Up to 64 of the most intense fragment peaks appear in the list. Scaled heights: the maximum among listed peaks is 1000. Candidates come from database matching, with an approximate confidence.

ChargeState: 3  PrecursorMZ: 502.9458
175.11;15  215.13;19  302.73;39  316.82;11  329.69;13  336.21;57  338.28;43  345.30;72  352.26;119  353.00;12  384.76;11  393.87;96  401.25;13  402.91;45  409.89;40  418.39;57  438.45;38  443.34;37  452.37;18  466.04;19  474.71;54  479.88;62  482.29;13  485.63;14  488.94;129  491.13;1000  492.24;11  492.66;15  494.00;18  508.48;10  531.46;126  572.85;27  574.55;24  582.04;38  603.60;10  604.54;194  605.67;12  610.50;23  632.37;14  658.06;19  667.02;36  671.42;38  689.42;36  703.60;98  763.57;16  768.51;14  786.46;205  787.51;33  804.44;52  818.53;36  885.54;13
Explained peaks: 786.46: y8-18 | 604.54: b2 | 488.94: b6^2 | 531.46: y5 | 352.26: b3^2 | 703.60: b3 | 393.87: y8-18^2 | 479.88: b6-18^2 | 336.21: y7-18^2 | 418.39: b1 | 804.44: y8 | 402.91: y8^2 | 438.45: b5^2 | 582.04: b8^2 | 671.42: y7-18 | 443.34: y9-18^2 | 818.53: b4 | 667.02: b10^2 | 689.42: y7 | 787.51: y8-18 13C | 572.85: b8-18^2 | 610.50: b9^2 | 632.37: y6 | 605.67: b2 13C
What it could be:
1) [TMTpro]-IWVDGTGEGLR - 99%
Mods: a TMTpro tag on the N-terminus
Molecular formula: C61[13C]7H108N16[15N]2O20
Intensity explained: 51%
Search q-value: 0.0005
From protein: Glutamine synthetase (Glul, P15105)
Residues: 31-41
Precursor neutral mass: 1505.816 Da

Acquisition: The sample was sourced from Mus musculus. Conditions of this sample: material: retina; mixed conditions: nine mouse strains at 4, 12 and 18 months, both sexes, plus pooled carrier channel. Enzyme used for proteolysis: trypsin. Spectra from Orbitrap Eclipse, fragmentation method CID. Fragment tolerance: 0.5 m/z.